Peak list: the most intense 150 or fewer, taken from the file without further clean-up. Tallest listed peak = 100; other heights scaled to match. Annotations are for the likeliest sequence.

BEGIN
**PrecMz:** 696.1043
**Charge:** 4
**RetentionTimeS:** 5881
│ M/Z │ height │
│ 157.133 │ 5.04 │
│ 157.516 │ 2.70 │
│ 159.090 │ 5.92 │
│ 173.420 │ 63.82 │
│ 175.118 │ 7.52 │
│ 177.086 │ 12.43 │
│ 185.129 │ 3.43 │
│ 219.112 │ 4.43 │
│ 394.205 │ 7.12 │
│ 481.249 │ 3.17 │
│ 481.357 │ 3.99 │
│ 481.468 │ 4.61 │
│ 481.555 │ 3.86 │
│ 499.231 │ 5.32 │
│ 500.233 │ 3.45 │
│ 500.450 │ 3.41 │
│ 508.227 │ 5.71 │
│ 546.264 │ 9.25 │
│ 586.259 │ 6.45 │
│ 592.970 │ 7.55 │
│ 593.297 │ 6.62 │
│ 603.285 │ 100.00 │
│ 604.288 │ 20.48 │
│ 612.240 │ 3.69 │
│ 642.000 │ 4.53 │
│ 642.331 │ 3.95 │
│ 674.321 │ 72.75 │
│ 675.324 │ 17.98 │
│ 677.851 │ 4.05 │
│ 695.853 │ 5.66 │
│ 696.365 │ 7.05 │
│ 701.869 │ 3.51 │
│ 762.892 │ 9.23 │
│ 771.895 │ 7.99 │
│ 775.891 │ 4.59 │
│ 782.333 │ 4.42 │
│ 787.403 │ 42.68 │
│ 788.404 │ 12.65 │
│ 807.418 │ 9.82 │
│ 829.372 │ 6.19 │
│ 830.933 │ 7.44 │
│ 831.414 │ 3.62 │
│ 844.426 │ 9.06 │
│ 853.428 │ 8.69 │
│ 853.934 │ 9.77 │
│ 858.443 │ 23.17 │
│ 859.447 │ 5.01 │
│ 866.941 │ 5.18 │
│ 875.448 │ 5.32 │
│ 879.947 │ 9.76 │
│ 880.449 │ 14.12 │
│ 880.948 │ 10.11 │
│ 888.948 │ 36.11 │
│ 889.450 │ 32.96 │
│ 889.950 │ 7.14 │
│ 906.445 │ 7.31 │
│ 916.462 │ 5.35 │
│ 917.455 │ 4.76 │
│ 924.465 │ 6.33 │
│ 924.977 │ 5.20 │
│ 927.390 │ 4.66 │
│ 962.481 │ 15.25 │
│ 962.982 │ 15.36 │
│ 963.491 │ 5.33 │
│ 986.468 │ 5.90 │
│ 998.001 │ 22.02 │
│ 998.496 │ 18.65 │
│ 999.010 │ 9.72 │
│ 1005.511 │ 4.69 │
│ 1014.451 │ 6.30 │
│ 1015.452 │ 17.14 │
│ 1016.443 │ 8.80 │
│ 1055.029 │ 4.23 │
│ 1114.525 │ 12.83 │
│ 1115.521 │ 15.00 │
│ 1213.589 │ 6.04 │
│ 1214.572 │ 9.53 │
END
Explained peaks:
- 175.118: y1 +R
- 546.264: y4 +NQE
- 603.285: y5 +G
- 674.321: y6 +A
- 787.403: y7 +L
- 394.205: y7^2+
- 858.443: y8 +A
- 1005.511: y9 +F
- 782.333: b8
- 771.895: b15^2+
- 853.428: b16^2+ +Y
- 888.948: b17^2+ +A
- 592.970: b17^3+
- 962.481: b18^2+ +F
- 998.001: b19^2+ +A
- 586.259: y5-NH3
- 927.390: b9-H2O
- 762.892: b15-H2O^2+
- 844.426: b16-H2O^2+
- 879.947: b17-H2O^2+
- 157.133: internal AL-CO
- 185.129: internal AL
- 219.112: internal AF
- 604.288: y5 isotope
- 675.324: y6 isotope
- 788.404: y7 isotope
- 853.934: b16^2+ isotope
- 859.447: y8 isotope
- 880.449: b17-H2O^2+ isotope
- 880.948: b17-H2O^2+ 2nd isotope
- 889.450: b17^2+ isotope
- 889.950: b17^2+ 2nd isotope
- 962.982: b18^2+ isotope
- 963.491: b18^2+ 2nd isotope
- 998.496: b19^2+ isotope
Best hit: EGSQGSHVYTKALLAYAFALAGNQER - 90%
Molecular formula: C123H189N35O39 | Intensity explained: 65% | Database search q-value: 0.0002 | Source protein: Alpha-2-macroglobulin (A2M, Q7SIH1) | Neutral mass: 2780.388 Da | Order not shown by the fragments: E1-V8, Y9-A15, N23-E25

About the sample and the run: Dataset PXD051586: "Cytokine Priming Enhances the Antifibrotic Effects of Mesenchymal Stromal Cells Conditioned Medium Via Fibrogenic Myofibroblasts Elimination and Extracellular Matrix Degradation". The analysed material came from Homo sapiens. Sample conditions: strain: adipose-derived mesenchymal stromal cells; material: conditioned medium; treatment: none (resting); extract: proteins retained on 3 kDa filter. Enzymatic digestion was performed using trypsin. MS used: Orbitrap Fusion.